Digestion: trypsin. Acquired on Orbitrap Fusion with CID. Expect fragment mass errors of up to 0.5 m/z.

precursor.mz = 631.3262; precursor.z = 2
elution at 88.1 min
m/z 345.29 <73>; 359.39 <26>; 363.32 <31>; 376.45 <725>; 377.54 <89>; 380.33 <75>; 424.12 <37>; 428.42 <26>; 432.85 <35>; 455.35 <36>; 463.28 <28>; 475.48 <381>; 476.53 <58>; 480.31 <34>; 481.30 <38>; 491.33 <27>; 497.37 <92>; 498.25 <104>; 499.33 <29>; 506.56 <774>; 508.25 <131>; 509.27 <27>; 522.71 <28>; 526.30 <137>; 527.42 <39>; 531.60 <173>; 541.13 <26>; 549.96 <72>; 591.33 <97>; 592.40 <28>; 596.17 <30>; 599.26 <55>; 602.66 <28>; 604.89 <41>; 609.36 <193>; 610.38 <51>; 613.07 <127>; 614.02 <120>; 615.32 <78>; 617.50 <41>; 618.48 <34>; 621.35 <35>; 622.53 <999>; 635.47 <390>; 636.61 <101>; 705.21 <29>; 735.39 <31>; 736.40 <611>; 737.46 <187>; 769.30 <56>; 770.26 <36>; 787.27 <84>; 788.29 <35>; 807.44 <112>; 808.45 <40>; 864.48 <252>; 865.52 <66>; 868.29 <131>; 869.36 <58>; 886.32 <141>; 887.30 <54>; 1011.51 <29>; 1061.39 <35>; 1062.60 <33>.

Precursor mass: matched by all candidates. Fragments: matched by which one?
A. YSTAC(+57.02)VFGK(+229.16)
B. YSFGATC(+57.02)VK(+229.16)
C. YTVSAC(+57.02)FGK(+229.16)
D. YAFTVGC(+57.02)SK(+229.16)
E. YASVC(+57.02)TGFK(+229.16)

B, namely YSFGATC(+57.02)VK(+229.16).

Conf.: 0.99
Ion assignments: 376.45 (y1), 475.48 (y2), 635.47 (y3), 736.40 (y4), 807.44 (y5), 864.48 (y6), 1011.51 (y7), 506.56 (y7 2+), 526.30 (b5), 787.27 (b7), 886.32 (b8), 497.37 (y7-H2O 2+), 508.25 (b5-H2O), 609.36 (b6-H2O), 769.30 (b7-H2O), 868.29 (b8-H2O), 498.25 (a5), 599.26 (a6), 622.53 (p-H2O 2+), 377.54 (y1 M+1), 476.53 (y2 M+1), 509.27 (b5-H2O M+1), 527.42 (b5 M+1), 610.38 (b6-H2O M+1), 636.61 (y3 M+1), 737.46 (y4 M+1), 788.29 (b7 M+1), 808.45 (y5 M+1), 865.52 (y6 M+1), 869.36 (b8-H2O M+1), 887.30 (b8 M+1)